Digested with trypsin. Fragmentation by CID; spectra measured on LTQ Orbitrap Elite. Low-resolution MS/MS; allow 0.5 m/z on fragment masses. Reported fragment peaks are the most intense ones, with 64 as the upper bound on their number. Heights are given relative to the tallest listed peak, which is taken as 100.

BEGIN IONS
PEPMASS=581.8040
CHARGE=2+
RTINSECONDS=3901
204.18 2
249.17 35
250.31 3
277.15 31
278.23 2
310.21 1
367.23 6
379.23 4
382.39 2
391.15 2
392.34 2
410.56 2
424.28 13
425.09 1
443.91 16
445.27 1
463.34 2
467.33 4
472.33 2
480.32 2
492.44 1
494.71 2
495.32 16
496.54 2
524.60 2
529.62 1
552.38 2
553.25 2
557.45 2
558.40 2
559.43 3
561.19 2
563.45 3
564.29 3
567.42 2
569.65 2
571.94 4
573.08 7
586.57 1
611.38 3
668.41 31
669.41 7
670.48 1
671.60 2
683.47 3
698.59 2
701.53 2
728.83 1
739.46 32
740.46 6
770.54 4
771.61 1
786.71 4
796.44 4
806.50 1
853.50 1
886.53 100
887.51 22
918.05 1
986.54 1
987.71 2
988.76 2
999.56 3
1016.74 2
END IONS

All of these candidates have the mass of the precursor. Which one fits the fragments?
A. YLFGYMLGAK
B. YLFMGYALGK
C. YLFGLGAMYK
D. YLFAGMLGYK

Answer: D

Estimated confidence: 0.99
Peak assignments:
367.23,y3
480.32,y4
611.38,y5
668.41,y6
739.46,y7
886.53,y8
443.91,y8^2
999.56,y9
277.15,b2
424.28,b3
495.32,b4
683.47,b6
796.44,b7
249.17,a2
467.33,a4
425.09,b3+i
669.41,y6+i
740.46,y7+i
887.51,y8+i